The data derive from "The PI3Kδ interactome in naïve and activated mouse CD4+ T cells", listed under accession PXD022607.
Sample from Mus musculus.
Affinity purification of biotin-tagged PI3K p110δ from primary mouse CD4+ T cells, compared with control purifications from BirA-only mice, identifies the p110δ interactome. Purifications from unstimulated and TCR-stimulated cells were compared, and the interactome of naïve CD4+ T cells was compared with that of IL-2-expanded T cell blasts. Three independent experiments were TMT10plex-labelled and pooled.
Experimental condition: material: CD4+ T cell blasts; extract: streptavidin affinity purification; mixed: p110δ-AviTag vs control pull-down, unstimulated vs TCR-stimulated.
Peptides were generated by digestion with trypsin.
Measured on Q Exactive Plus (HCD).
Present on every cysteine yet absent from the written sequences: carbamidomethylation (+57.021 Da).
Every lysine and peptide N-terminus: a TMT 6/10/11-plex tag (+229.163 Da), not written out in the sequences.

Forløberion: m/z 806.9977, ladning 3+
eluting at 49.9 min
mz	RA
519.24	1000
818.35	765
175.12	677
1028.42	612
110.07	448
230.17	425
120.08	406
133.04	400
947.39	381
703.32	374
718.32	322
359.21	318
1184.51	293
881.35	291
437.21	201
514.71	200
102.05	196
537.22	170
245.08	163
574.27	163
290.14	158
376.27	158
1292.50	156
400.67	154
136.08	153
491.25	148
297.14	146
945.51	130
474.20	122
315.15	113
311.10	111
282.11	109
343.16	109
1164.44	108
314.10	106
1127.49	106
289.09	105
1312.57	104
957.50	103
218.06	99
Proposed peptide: ECPSDECGAGVFM(+31.99)GSHFDR
Certainty: fairly high, 90%
Molecular formula: C96[13C]4H148N27[15N]O36S3
Calculated mass: 2417.9878 Da
Precursor mass error: -6.8 ppm
Bonds covered: 16 of 18
Protein: Ubiquitin-ribosomal protein eS31 fusion protein (Rps27a, P62983)
Residues the ladder does not order: P3-S4, G14-S15
Peak annotations: b2 = 519.24, b5 = 818.35, y1 = 175.12, y8 = 1028.42, immonium H = 110.07, tag ion = 230.17, immonium F = 120.08, immonium C(cam) = 133.04, b6 = 947.39, b4 = 703.32, y6 = 718.32, b1 = 359.21, y10 = 1184.51, y7 = 881.35, y3 = 437.21, y8²⁺ = 514.71, immonium E = 102.05, int(DE) = 245.08, y4 = 574.27, y2 = 290.14, b10 = 1292.50, a2 = 491.25, int(FM(+31.99)) = 311.10, b8 = 1164.44, y9 = 1127.49, int(CGA) = 289.09, y12 = 1312.57, int(CG) = 218.06